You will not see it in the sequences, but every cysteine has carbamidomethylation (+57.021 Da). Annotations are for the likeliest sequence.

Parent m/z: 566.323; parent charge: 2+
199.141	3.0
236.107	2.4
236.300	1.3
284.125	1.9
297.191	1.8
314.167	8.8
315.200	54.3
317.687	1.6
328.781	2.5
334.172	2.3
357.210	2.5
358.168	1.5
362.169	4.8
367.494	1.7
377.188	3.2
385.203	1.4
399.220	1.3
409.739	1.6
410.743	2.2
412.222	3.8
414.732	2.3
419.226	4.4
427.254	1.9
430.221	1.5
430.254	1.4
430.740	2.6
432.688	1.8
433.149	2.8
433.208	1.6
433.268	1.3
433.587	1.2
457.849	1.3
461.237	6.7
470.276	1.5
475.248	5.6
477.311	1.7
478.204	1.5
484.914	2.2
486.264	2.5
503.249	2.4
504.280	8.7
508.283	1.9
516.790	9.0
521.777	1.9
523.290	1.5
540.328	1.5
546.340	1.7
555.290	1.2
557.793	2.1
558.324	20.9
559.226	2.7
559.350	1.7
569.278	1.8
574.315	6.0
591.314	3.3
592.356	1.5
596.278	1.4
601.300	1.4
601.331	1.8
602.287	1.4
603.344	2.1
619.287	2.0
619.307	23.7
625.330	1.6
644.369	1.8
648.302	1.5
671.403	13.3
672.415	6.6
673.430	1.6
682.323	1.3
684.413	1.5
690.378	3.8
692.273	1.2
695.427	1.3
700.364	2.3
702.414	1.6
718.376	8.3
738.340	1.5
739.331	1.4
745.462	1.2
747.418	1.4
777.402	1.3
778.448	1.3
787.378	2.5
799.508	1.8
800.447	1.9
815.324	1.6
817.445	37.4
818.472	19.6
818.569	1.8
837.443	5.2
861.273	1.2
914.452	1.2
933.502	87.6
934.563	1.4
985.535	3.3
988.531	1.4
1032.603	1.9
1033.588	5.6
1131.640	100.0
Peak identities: y3 +PAK 315.200; y4 +D 430.221; y5 +K 558.324; y6 +L 671.403; y7 +F 818.472; y7++ 409.739; y8 +D 933.502; y9++ +V 516.790; b2 +VV 199.141; b3 +D 314.167; b4 +F 461.237; b5 +L 574.315; b6 +K 702.414; b7 +D 817.445; b9 +PA 985.535; y3-H2O 297.191; y4-H2O 412.222; y7-H2O 800.447; y9-NH3++ 508.283; b6-H2O 684.413; p 1131.640; int LKD 357.210; int VDF 362.169; int DFLK 504.280
Proposed sequence: VVDFLKDPAK (0.99)
Modified residues: none
Calculated monoisotopic mass: 1130.6336 Da
Intensity explained: 69%
Cleavages seen: 8 of 9
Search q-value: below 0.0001
From protein: ATP-dependent zinc metalloprotease FtsH (ftsH, B8H444)
Location: 166-175
Protein's organism: Caulobacter vibrioides
Specificity: one end was not made by the enzyme
Order not shown by the fragments: P8-A9

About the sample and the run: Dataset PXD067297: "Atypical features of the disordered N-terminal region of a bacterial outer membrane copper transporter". Derived from Caulobacter vibrioides NA1000. Sample details: strain: NA1000; medium: PYE. The enzyme used for digestion was trypsin. Analysis was carried out on timsTOF Pro.